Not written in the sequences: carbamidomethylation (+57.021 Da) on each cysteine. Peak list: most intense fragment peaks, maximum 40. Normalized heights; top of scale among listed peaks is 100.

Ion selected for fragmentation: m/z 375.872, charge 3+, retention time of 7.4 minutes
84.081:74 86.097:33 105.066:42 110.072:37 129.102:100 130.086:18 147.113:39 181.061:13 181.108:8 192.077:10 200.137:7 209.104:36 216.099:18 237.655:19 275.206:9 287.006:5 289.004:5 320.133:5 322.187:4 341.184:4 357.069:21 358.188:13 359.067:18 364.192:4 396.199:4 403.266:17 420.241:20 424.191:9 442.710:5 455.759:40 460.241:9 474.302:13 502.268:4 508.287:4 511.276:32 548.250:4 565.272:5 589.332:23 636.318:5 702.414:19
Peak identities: 147.113 [y1 +K]; 275.206 [y2 +K]; 403.266 [y4 +GA]; 474.302 [y5 +A]; 237.655 [y5++]; 589.332 [y6 +D]; 702.414 [y7 +I]; 420.241 [y8++ +H]; 455.759 [y9++ +A]; 216.099 [b2 +SQ]; 424.191 [b4 +AH]; 129.102 [y1-H2O]; 130.086 [y1-NH3]; 511.276 [y10-NH3++]; 396.199 [a4]; 181.108 [internal-AH-CO]; 200.137 [internal-AK]; 209.104 [internal-AH]; 322.187 [internal-AHI]; 84.081 [K-NH3 immonium]; 86.097 [L/I immonium]; 110.072 [H immonium]
Plausible peptides:
#1 SQAHIDAGAKK (65%)
#2 SQAHLDAGAKK (30%)

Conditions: Cleaved with trypsin.